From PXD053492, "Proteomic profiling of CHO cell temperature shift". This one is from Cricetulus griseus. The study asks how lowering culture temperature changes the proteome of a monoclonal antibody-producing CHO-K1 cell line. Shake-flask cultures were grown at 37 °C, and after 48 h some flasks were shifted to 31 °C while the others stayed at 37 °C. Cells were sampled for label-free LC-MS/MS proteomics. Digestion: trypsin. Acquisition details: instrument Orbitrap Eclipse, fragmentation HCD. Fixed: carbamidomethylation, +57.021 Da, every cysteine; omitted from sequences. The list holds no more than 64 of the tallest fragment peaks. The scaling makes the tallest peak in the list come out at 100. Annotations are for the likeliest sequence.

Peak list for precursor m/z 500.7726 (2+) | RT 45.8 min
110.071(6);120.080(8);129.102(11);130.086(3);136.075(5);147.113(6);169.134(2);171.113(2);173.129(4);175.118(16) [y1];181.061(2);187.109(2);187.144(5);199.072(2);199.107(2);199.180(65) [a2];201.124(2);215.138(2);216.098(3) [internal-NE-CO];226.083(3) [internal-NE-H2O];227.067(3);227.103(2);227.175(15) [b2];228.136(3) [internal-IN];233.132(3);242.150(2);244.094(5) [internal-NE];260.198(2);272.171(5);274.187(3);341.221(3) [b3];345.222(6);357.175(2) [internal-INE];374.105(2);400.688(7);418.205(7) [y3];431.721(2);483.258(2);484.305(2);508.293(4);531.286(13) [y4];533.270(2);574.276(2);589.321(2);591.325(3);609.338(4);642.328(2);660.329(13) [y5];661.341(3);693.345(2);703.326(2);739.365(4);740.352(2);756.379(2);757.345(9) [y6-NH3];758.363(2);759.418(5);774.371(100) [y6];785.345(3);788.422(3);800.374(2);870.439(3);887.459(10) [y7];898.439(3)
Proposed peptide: LINELNER (99%)
Elemental formula: C42H73N13O15; Monoisotopic mass: 999.5349 Da; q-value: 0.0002; Order taken from the database: N6-E7